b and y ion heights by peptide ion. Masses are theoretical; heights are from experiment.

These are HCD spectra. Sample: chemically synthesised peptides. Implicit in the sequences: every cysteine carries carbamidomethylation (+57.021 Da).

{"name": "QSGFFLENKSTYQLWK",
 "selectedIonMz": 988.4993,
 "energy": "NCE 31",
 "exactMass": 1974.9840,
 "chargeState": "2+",
 "peakList": {"147.113": [40, "y1"], "216.098": [28, "b2"], "273.119": [21, "b3"], "333.192": [100, "y2"], "420.188": [15, "b4"], "446.276": [34, "y3"], "567.256": [6, "b5"], "574.335": [15, "y4"], "680.340": [6, "b6"], "737.398": [15, "y5"], "778.909": [13, "y12^2"], "809.383": [6, "b7"], "838.446": [15, "y6"], "880.954": [11, "y14^2"], "924.470": [15, "y15^2"], "925.478": [38, "y7"], "1053.573": [21, "y8"], "1167.616": [32, "y9"], "1296.658": [47, "y10"], "1402.664": [6, "b12"], "1409.742": [26, "y11"], "1556.811": [17, "y12"], "1760.901": [6, "y14"]}}

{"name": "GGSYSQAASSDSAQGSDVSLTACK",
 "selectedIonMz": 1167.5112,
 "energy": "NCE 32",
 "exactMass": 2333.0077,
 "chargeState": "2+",
 "peakList": {"307.143": [75, "y2"], "378.181": [60, "y3"], "479.228": [89, "y4"], "592.312": [22, "y5"], "651.273": [25, "b7"], "679.344": [91, "y6"], "722.310": [30, "b8"], "778.413": [50, "y7"], "980.472": [27, "y9"], "1037.493": [100, "y10"], "1165.552": [38, "y11"], "1236.589": [41, "y12"], "1323.621": [68, "y13"], "1438.648": [34, "y14"], "1525.680": [50, "y15"], "1612.712": [93, "y16"], "1683.749": [78, "y17"], "1754.786": [44, "y18"]}}

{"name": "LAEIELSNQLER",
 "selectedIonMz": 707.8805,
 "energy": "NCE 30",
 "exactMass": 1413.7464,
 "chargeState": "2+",
 "peakList": {"175.119": [12, "y1"], "185.128": [49, "b2"], "304.162": [9, "y2"], "314.171": [63, "b3"], "417.246": [8, "y3"], "427.255": [10, "b4"], "430.235": [2, "y7^2"], "545.304": [6, "y4"], "551.299": [2, "y9^2"], "556.298": [12, "b5"], "659.347": [20, "y5"], "669.382": [2, "b6"], "746.379": [76, "y6"], "859.463": [70, "y7"], "988.506": [100, "y8"], "998.515": [1, "b9"], "1101.590": [41, "y9"], "1230.632": [21, "y10"], "1301.670": [7, "y11"]}}

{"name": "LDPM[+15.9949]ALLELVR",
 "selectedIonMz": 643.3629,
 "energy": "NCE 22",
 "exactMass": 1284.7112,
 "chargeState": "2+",
 "peakList": {"229.118": [2, "b2"], "516.314": [1, "y4"], "529.307": [100, "y9^2"], "544.244": [1, "b5"], "586.821": [3, "y10^2"], "629.398": [2, "y5"], "657.328": [2, "b6"], "742.482": [2, "y6"], "813.519": [2, "y7"], "1057.607": [3, "y9"]}}

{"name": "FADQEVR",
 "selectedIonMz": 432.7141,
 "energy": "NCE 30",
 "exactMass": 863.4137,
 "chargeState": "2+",
 "peakList": {"175.119": [12, "y1"], "219.113": [36, "b2"], "266.148": [1, "y4^2"], "274.187": [22, "y2"], "323.661": [2, "y5^2"], "334.140": [6, "b3"], "359.180": [2, "y6^2"], "403.230": [13, "y3"], "531.289": [34, "y4"], "646.315": [100, "y5"], "717.353": [56, "y6"]}}

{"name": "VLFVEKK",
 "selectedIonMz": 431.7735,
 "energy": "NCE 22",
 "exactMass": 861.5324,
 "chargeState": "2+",
 "peakList": {"147.113": [2, "y1"], "213.160": [32, "b2"], "275.208": [9, "y2"], "325.697": [10, "y5^2"], "360.228": [5, "b3"], "382.239": [12, "y6^2"], "404.250": [4, "y3"], "459.297": [2, "b4"], "503.319": [12, "y4"], "588.339": [3, "b5"], "650.387": [100, "y5"], "763.471": [16, "y6"]}}

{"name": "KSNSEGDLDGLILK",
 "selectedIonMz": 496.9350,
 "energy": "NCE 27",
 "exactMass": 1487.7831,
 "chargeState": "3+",
 "peakList": {"147.113": [12, "y1"], "216.134": [1, "b2"], "260.197": [16, "y2"], "273.630": [3, "b5^2"], "302.140": [1, "b6^2"], "329.710": [2, "y6^2"], "330.177": [4, "b3"], "359.654": [6, "b7^2"], "373.281": [14, "y3"], "386.252": [9, "y7^2"], "416.196": [2, "b8^2"], "417.209": [7, "b4"], "473.709": [1, "b9^2"], "486.365": [5, "y4"], "502.220": [2, "b10^2"], "543.386": [51, "y5"], "546.252": [13, "b5"], "603.273": [8, "b6"], "658.413": [92, "y6"], "718.300": [100, "b7"], "771.497": [16, "y7"], "831.384": [7, "b8"], "886.524": [3, "y8"], "943.546": [8, "y9"], "1003.433": [4, "b10"], "1116.517": [3, "b11"]}}

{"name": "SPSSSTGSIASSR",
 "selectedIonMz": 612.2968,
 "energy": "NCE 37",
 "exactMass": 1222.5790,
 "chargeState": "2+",
 "peakList": {"175.119": [17, "y1"], "185.092": [100, "b2"], "262.151": [8, "y2"], "272.124": [32, "b3"], "349.183": [18, "y3"], "359.156": [9, "b4"], "420.220": [35, "y4"], "446.188": [2, "b5"], "533.304": [18, "y5"], "568.781": [16, "y12^2"], "620.336": [24, "y6"], "677.358": [82, "y7"], "778.405": [67, "y8"], "865.437": [72, "y9"], "875.411": [1, "b10"], "952.469": [73, "y10"], "1039.501": [96, "y11"], "1049.475": [4, "b12"], "1136.554": [2, "y12"]}}

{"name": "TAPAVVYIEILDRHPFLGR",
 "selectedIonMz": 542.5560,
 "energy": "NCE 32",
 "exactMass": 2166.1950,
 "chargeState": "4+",
 "peakList": {"173.092": [38, "b2"], "175.119": [4, "y1"], "232.140": [2, "y2"], "270.145": [1, "b3"], "294.840": [6, "y7^3"], "295.176": [45, "y5^2"], "345.224": [11, "y3"], "408.572": [5, "y10^3"], "441.756": [31, "y7^2"], "451.586": [5, "y11^3"], "489.281": [3, "y12^3"], "492.293": [13, "y4"], "499.270": [15, "y8^2"], "543.635": [12, "y13^3"], "555.812": [38, "y9^2"], "576.658": [17, "y14^3"], "589.346": [15, "y5"], "609.681": [19, "y15^3"], "612.354": [45, "y10^2"], "633.360": [12, "y16^3"], "665.711": [24, "y17^3"], "676.875": [64, "y11^2"], "689.390": [1, "y18^3"], "726.405": [5, "y6"], "733.417": [48, "y12^2"], "814.949": [96, "y13^2"], "815.466": [100, "b8"], "864.483": [75, "y14^2"], "882.506": [4, "y7"], "914.017": [51, "y15^2"], "949.536": [38, "y16^2"]}}